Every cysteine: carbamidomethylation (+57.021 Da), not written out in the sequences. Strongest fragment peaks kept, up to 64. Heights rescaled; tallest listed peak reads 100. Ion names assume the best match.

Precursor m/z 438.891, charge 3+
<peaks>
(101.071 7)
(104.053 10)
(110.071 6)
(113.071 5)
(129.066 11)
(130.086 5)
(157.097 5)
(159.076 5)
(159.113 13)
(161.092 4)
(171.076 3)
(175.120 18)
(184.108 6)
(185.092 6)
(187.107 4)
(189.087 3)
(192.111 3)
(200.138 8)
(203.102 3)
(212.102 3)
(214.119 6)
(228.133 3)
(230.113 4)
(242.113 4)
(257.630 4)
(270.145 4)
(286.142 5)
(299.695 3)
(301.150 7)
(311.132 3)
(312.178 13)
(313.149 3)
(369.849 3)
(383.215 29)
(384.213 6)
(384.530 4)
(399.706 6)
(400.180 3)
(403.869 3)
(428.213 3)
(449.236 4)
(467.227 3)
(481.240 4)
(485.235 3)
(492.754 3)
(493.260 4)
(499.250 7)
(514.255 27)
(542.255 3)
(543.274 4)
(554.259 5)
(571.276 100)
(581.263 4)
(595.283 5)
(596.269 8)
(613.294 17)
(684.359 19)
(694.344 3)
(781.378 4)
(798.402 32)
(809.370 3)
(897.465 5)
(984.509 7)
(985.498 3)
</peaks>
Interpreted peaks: 175.12 y1; 312.18 y2; 383.22 y3; 192.11 y3^2; 514.26 y4; 257.63 y4^2; 571.28 y5; 286.14 y5^2; 684.36 y6; 798.40 y7; 399.71 y7^2; 897.47 y8; 449.24 y8^2; 984.51 y9; 492.75 y9^2; 543.27 y10^2; 129.07 b2; 230.11 b3; 781.38 y7-17; 212.10 b3-18; 313.15 b4-18; 400.18 b5-18; 499.25 b6-18; 613.29 b7-18; 101.07 a2; 159.08 internal GT; 159.11 internal SV-28; 161.09 internal TS-28; 171.08 internal TS-18; 185.09 internal TT-18; 187.11 internal SV; 189.09 internal TS; 200.14 internal NI-28; 203.10 internal TT; 214.12 internal VN; 228.13 internal NI; 301.15 internal SVN; 104.05 imm(M); 110.07 imm(H)
Best match: AGTTSVNIGMAHR
ID confidence: firm
Elemental formula: C53H91N19O18S; Calculated mass: 1313.6510 Da; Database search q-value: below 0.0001; Protein: 2-oxoglutarate dehydrogenase E1 component (sucA, A0ABM5LXN8); Protein's organism: Bacillus atrophaeus

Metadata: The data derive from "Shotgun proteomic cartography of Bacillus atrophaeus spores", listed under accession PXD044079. The sample is from Bacillus atrophaeus ATCC 9372. Recorded for this sample: strain: ATCC 9372; material: spores; extract: SDS-PAGE single band, trypsin digest. Peptides were produced with trypsin as the protease. The peptides were measured on Q Exactive HF.